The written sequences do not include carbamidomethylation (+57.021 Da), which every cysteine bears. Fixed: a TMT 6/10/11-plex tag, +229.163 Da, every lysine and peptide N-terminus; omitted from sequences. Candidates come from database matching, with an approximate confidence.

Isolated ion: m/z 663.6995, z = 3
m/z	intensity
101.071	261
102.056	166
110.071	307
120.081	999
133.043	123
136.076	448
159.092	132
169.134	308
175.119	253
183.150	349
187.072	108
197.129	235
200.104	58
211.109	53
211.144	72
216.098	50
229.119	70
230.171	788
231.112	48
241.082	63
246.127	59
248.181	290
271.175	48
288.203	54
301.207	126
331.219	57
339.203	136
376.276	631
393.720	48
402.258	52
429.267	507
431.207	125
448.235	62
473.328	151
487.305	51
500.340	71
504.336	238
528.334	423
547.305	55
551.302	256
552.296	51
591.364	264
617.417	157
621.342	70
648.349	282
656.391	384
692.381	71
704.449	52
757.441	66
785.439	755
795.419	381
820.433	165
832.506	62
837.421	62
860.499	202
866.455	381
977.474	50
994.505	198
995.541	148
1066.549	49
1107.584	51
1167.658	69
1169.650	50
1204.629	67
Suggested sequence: AQVQEPLQAFTVCLR
ID confidence: 99%
Other candidates: none in contention
PTMs: only the fixed ones
Chemical formula: C85[13C]4H146N23[15N]O25S
Calculated mass: 1988.0716 Da
Precursor error: +2.5 ppm
Explained intensity: 58%
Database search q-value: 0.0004
From protein: Pentraxin family member (CRP, A0ABI7XJI2)
Position in protein: 43-57
Residues the ladder does not order: none
Interpreted peaks:
120.08 immonium F
230.17 cleaved tag
785.44 b5
429.27 b2
528.33 b3
656.39 b4
795.42 y6
866.46 y7
183.15 internal-PL-CO
648.35 y5
101.07 immonium Q
175.12 y1
994.51 y8
102.06 immonium E
339.20 internal-PLQ
301.21 b1
431.21 y3-NH3
133.04 immonium C(cam)
211.14 internal-PL
500.34 a3
757.44 a5
448.24 y3
200.10 internal-QA
547.31 y4
288.20 y2
1107.58 y9
271.18 y2-NH3

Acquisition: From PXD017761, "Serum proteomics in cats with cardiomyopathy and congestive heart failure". The sample was taken from Felis catus. Experimental condition: material: serum. Digested with trypsin. These spectra were measured on Q Exactive.